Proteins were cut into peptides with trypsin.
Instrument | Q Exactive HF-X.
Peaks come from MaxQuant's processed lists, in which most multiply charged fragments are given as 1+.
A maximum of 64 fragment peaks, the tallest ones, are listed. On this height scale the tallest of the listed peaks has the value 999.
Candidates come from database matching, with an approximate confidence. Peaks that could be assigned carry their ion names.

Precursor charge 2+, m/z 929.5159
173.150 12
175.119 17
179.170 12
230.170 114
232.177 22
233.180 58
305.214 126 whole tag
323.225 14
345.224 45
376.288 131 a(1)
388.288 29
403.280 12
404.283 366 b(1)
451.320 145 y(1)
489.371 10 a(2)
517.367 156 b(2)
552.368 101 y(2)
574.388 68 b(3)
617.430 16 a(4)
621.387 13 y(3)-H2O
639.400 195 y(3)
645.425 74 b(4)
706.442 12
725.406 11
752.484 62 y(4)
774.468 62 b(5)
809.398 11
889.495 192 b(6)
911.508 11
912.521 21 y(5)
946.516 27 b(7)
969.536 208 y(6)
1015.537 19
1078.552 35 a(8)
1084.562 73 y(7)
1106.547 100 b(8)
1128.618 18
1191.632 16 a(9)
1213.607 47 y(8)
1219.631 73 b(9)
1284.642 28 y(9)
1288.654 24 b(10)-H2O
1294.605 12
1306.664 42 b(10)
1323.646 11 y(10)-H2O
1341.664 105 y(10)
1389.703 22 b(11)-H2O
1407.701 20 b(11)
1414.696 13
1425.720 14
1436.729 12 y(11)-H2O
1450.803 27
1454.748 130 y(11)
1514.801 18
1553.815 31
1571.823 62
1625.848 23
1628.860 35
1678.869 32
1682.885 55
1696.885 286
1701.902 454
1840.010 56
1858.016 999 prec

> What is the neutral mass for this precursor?
Applying (m/z − 1.00728) × 2 yields 1857.017 Da.

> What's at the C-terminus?
Lysine (K)

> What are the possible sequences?
[TMTpro]-VLGAEDGC[Carbamidomethyl]ISTK[TMTpro] (0.99)

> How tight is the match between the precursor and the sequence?
Calc. m/z 929.5154, error +0.5 ppm.